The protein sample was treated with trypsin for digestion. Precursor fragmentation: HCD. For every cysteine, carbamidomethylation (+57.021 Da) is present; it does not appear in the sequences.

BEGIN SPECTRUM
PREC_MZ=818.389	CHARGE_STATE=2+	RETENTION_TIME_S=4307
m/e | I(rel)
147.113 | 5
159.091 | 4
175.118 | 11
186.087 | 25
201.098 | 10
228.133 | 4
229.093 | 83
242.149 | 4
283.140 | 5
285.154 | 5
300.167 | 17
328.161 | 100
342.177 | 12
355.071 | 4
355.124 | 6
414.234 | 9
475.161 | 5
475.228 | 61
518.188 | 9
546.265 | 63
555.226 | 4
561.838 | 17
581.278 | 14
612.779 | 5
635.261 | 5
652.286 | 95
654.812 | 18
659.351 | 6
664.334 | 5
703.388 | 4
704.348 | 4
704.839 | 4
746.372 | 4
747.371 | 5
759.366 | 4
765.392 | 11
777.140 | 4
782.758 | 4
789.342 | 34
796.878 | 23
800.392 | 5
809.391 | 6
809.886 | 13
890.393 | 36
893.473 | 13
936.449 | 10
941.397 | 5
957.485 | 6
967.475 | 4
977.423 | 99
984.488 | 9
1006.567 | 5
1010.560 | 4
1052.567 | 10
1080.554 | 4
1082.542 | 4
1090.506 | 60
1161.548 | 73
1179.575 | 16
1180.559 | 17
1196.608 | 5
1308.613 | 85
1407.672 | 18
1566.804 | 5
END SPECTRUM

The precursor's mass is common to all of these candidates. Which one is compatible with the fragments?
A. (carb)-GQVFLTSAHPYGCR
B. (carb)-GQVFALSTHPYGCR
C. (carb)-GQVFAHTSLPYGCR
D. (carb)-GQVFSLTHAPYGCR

Chosen: B ((carb)-GQVFALSTHPYGCR).

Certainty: 99%
Peak annotations: [(175.118, "y1"), (201.098, "a2"), (228.133, "int QV"), (229.093, "b2"), (300.167, "a3"), (328.161, "b3"), (475.228, "b4"), (546.265, "b5"), (555.226, "y4"), (581.278, "y10 2+"), (635.261, "y5-NH3"), (652.286, "y5"), (654.812, "y11 2+"), (659.351, "b6"), (704.348, "y12 2+"), (746.372, "b7"), (759.366, "y13-H2O 2+"), (789.342, "y6"), (890.393, "y7"), (977.423, "y8"), (984.488, "b9"), (1090.506, "y9"), (1161.548, "y10"), (1308.613, "y11"), (1407.672, "y12")]